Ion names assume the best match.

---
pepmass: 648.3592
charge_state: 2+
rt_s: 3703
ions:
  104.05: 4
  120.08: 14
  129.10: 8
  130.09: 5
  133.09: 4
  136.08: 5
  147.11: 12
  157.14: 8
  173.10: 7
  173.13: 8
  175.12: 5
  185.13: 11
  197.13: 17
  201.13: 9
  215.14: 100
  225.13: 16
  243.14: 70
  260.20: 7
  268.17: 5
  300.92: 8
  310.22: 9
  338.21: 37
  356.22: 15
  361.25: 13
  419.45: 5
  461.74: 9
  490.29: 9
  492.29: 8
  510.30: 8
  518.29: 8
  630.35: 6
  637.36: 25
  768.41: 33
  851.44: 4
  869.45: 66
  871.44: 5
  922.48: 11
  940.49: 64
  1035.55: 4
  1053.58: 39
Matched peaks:
| m/z | ion |
|---|---|
| 147.11 | y1 |
| 260.20 | y2 |
| 361.25 | y3 |
| 490.29 | y4 |
| 637.36 | y5 |
| 768.41 | y6 |
| 869.45 | y7 |
| 940.49 | y8 |
| 1053.58 | y9 |
| 243.14 | b2 |
| 356.22 | b3 |
| 129.10 | y1-H2O |
| 130.09 | y1-NH3 |
| 851.44 | y7-H2O |
| 922.48 | y8-H2O |
| 461.74 | y8-H2O^2 |
| 518.29 | y9-H2O^2 |
| 225.13 | b2-H2O |
| 338.21 | b3-H2O |
| 510.30 | b5-H2O |
| 215.14 | a2 |
| 157.14 | int(LA-CO) |
| 173.10 | int(AT) |
| 185.13 | int(LA) |
| 104.05 | M immonium |
| 120.08 | F immonium |
Shortlist:
  ELLATMFETLK (99%)
Modified residues: none
Molecular formula: C59H98N12O18S
Theoretical neutral mass: 1294.6843 Da
Precursor mass error: +15.1 ppm
Explained intensity: 86%
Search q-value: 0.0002
Residues whose order the peaks leave open: E1-L2

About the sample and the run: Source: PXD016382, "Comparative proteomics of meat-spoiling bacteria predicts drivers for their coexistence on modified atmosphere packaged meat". Sample conditions: material: bacterial cells; medium: meat simulation medium; time: exponential growth phase. Enzyme used for proteolysis: trypsin. Data were collected with HCD fragmentation on Q Exactive HF-X.